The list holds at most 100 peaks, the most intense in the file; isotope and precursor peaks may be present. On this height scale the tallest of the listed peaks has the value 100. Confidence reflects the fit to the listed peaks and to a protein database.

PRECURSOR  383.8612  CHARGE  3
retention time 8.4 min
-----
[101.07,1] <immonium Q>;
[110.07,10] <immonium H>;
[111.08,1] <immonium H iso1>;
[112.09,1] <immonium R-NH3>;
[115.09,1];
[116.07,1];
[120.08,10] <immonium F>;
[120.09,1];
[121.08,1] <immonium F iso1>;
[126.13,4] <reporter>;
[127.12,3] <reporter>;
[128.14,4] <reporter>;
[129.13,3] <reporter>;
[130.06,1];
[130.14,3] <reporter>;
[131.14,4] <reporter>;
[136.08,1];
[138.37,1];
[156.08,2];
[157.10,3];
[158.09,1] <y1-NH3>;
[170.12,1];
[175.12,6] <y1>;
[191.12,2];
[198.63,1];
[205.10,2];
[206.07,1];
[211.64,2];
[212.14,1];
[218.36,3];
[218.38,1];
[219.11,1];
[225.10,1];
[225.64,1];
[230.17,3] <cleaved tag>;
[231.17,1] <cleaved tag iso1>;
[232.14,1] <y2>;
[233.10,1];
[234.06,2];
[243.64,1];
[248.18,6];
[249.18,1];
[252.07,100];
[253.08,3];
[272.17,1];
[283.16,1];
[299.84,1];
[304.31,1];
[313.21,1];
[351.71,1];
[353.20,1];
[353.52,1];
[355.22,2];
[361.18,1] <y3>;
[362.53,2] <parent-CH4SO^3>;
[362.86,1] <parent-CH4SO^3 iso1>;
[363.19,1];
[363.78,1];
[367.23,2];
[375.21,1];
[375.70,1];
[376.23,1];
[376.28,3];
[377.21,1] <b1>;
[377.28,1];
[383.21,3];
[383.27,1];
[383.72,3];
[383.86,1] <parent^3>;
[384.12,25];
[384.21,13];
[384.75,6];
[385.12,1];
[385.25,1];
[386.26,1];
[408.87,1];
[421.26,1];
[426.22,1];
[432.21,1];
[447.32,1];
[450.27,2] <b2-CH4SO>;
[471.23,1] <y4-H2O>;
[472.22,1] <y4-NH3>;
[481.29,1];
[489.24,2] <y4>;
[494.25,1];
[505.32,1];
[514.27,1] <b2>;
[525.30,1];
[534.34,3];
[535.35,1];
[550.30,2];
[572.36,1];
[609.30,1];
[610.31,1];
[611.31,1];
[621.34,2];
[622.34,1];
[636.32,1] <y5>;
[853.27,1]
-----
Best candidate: [TMT6plex]-M[Oxidation]HFQEGR - 99%
Modified residues: a TMT 6/10/11-plex tag on the N-terminus and oxidation on M1 | Formula: C46[13C]4H77N14[15N]O14S | Monoisotopic mass: 1148.5600 Da | Precursor error: +1.6 ppm | Cleavages seen: 6 of 6 | Precursor neutral mass: 1148.562 Da | Residues whose order the peaks leave open: none

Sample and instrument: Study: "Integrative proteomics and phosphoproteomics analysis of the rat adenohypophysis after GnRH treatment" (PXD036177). The sample analysed here came from Rattus norvegicus. Recorded for this sample: material: adenohypophysis; multiplexed conditions: negative control and GnRH (gonadorelin) treated. Cleavage enzyme: trypsin. MS/MS on Q Exactive HF, fragmentation by HCD.